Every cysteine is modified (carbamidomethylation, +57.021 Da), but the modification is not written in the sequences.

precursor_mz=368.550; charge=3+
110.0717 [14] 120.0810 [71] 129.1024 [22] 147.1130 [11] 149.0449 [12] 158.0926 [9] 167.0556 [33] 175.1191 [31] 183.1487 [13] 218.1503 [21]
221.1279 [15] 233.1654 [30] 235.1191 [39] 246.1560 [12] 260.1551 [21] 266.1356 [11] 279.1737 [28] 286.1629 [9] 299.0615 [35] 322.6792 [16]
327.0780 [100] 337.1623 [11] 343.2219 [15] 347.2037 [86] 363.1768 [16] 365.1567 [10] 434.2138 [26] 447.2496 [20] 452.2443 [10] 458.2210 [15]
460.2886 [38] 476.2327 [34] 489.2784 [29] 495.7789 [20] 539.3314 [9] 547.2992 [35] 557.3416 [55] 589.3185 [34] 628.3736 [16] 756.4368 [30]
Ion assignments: imm H at 110.0717; y1-NH3 at 158.0926; y1 at 175.1191; a2 at 183.1487; PH internal at 235.1191; y2 at 246.1560; y5++ at 279.1737; b6++ at 322.6792; HQA internal at 337.1623; y3 at 347.2037; PHQ internal at 363.1768; PHQA internal at 434.2138; y8++ at 447.2496; y4 at 460.2886; y9++ at 495.7789; y5-H2O at 539.3314; b5 at 547.2992; y5 at 557.3416; y6 at 628.3736; y7 at 756.4368
Sequence: LPHQAPLTAR, 0.99
PTMs: none
Formula: C49H82N16O13
Calculated mass: 1102.6247 Da
Intensity explained: 49%
Bonds covered: 9 of 9
Source protein: Ras-like protein family member 12 (RASL12, Q9NYN1)
Measured neutral mass: 1102.628 Da
Residues the ladder does not order: none

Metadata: Origin (species): Homo sapiens. The spectra were recorded with HCD fragmentation.